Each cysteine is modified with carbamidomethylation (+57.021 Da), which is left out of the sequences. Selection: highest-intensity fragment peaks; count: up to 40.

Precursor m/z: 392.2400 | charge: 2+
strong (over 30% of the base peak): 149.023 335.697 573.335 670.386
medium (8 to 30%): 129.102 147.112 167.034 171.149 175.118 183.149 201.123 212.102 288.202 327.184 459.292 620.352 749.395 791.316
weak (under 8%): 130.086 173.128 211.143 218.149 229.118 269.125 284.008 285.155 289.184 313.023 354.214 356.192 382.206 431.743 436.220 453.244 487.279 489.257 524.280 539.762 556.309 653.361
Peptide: LPNGLAAK
Confidence: 99%
Mods: none; Backbone bonds with an ion: 7 of 7; Protein's organism: Homo sapiens; Neutral mass: 782.465 Da; Residues whose order the peaks leave open: none
Assigned peaks: 129.102 is y1-H2O+, 130.086 is y1-NH3+, 147.112 is y1+, 183.149 is a2+, 201.123 is y2-NH3+, 211.143 is b2+, 212.102 is internal-PN, 218.149 is y2+, 269.125 is internal-PNG, 285.155 is internal-NGL, 289.184 is y3+, 327.184 is y7-NH3++, 335.697 is y7++, 354.214 is a4+, 356.192 is internal-NGLA, 382.206 is b4+, 453.244 is internal-PNGLA, 459.292 is y5+, 524.280 is internal-PNGLAA, 556.309 is y6-NH3+, 573.335 is y6+, 653.361 is y7-NH3+, 670.386 is y7+

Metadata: The biological material was derived from Homo sapiens. Note that fragmentation was by HCD.